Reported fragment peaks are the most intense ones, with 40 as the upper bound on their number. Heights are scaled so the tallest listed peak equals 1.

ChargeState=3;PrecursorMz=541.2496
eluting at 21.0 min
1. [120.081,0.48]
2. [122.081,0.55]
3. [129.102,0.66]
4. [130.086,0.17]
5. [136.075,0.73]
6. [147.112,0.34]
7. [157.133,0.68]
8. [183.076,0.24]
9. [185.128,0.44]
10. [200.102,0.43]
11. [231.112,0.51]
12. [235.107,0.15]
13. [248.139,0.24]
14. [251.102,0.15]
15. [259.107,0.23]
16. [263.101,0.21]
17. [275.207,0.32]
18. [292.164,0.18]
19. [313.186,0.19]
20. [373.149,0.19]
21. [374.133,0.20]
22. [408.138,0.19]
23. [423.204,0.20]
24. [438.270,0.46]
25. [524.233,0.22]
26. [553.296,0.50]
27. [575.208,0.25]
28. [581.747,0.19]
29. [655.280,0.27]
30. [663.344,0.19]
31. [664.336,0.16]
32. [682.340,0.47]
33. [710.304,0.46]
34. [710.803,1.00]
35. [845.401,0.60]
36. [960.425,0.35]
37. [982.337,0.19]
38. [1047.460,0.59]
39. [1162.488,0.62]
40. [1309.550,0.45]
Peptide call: LAQFDSDYEDYKK (confident)
PTMs: none | Monoisotopic mass: 1620.7308 Da | Explained intensity: 79% | Cleavages seen: 11 of 12 | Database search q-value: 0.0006 | Observed mass: 1620.727 Da
Assigned peaks: 710.803 [y11-NH3++]; 136.075 [immonium Y]; 157.133 [a2]; 129.102 [y1-H2O]; 1162.488 [y9]; 845.401 [y6]; 1047.460 [y8]; 553.296 [y4]; 120.081 [immonium F]; 682.340 [y5]; 710.304 [y11-H2O++]; 438.270 [y3]; 1309.550 [y10]; 185.128 [b2]; 200.102 [int. AQ]; 960.425 [y7]; 147.112 [y1]; 275.207 [y2]; 655.280 [y10++]; 524.233 [y8++]; 263.101 [int. FD]; 423.204 [y6++]; 313.186 [b3]; 581.747 [y9++]; 408.138 [int. DYE]; 292.164 [int. YK]; 130.086 [y1-NH3]; 235.107 [int. FD-CO]

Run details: Sample organism: Spironucleus salmonicida. Native anti-HA co-immunoprecipitation from wild-type and HA-CHC transgenic S. salmonicida trophozoites without cross-linking; SDS-PAGE, Instant blue staining, in-gel trypsin digestion; label-free LC-MS/MS on Orbitrap Fusion Lumos; Scaffold spectral-count filtering. The sample: extract: native anti-HA co-immunoprecipitation eluate. Digestion was done with trypsin. The spectra were recorded on Orbitrap Fusion Lumos.